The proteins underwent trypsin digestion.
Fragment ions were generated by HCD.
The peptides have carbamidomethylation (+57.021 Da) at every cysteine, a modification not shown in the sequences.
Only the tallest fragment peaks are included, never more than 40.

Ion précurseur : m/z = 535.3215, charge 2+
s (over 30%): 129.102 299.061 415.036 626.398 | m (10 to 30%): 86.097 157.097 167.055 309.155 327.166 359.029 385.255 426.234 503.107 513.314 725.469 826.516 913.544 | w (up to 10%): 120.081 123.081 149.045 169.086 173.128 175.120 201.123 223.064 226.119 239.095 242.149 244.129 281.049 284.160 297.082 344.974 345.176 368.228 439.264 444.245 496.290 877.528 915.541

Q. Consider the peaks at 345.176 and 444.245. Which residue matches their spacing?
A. The spacing comes out at 99.069. That corresponds to valine (V), residue mass 99.068.

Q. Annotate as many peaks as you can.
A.
86.097 imm L/I
129.102 a1
157.097 b1
173.128 int(TV-28)
175.120 y1
201.123 int(TV)
226.119 b2-18
242.149 int(IQ)
244.129 b2
327.166 b3-18
345.176 b3
368.228 y3-17
385.255 y3
426.234 b4-18
444.245 b4
496.290 y4-17
513.314 y4
626.398 y5
725.469 y6
826.516 y7
913.544 y8

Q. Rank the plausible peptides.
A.
1) [+43.0058]-ISTVIQPLR 0.99

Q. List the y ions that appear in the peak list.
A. y1, y3, y4, y5, y6, y7 and y8.

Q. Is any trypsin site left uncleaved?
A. No missed sites.

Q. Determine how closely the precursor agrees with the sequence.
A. Against the calculated m/z of 535.3218, the error is -0.7 ppm.

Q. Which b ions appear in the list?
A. b1, b2, b3 and b4.